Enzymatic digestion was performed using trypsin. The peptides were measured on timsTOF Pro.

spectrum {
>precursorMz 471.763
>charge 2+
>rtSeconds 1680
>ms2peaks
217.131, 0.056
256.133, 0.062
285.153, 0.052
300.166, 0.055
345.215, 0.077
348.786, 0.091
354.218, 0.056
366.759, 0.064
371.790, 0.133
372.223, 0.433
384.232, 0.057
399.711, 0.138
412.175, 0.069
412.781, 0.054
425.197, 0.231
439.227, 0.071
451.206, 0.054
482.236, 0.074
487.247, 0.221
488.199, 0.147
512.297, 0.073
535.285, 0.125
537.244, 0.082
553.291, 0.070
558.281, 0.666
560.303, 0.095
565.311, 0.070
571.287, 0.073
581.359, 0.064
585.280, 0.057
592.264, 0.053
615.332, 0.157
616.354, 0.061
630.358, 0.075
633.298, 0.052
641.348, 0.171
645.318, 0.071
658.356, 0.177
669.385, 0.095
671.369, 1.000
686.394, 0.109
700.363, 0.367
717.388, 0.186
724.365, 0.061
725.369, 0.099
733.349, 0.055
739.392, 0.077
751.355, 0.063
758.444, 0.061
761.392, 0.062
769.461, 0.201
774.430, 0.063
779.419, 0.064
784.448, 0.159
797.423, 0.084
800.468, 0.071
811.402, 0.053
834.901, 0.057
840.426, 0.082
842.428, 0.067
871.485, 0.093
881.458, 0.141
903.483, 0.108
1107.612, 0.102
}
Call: ASILADPAGK
Estimated confidence: 0.99
Chemical formula: C41H71N11O14 | Intensity explained: 34% | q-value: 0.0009 | Stretches of unproven order: P7-A8, G9-K10
Fragment ions: y4 (372.223), y5 (487.247), y6 (558.281), y7 (671.369), y8 (784.448), y9 (871.485), b8 (739.392), b6-H2O (553.291)